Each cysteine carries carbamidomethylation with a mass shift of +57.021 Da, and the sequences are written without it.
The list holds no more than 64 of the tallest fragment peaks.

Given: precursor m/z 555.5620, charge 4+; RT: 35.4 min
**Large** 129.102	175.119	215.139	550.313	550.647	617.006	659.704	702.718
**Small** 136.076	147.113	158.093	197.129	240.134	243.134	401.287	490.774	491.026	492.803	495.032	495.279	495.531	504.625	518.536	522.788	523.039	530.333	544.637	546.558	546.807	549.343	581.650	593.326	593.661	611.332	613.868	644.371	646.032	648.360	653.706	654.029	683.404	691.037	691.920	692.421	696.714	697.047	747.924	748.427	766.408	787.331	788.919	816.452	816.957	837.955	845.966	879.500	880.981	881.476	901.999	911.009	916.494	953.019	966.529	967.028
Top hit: LEKAEHERELALRNELIR [99%]
Chemical formula: C95H163N31O30
Precursor error: +0.3 ppm
Matched intensity: 66%
Protein's organism: Homo sapiens
Observed mass: 2218.219 Da
Residues whose order the peaks leave open: A11-R13
Fragment assignments: 158.09 y_1-NH3+, 175.12 y_1+, 215.14 a_2+, 243.13 b_2+, 401.29 y_3+, 492.80 y_8++, 495.03 y_16++++, 504.63 y_12+++, 530.33 y_4+, 549.34 y_9++, 550.31 y_13+++, 550.65 y_13+++ 13C, 593.33 y_14+++, 593.66 y_14+++ 13C, 613.87 y_10++, 617.01 y_15+++, 644.37 y_5+, 659.70 y_16+++, 683.40 y_11-NH3++, 691.92 y_11++, 692.42 y_11++ 13C, 702.72 y_17+++, 747.92 y_12-NH3++, 748.43 y_12-NH3++ 13C, 816.45 y_13-NH3++, 816.96 y_13-NH3++ 13C, 880.98 y_14-NH3++, 881.48 y_14-NH3++ 13C, 916.49 y_15-NH3++

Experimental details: The biological source of the sample is Homo sapiens. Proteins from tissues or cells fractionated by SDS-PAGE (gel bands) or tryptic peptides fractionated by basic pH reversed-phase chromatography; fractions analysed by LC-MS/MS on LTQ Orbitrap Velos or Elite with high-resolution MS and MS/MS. The peptides result from digestion with trypsin. Fragmentation technique: HCD.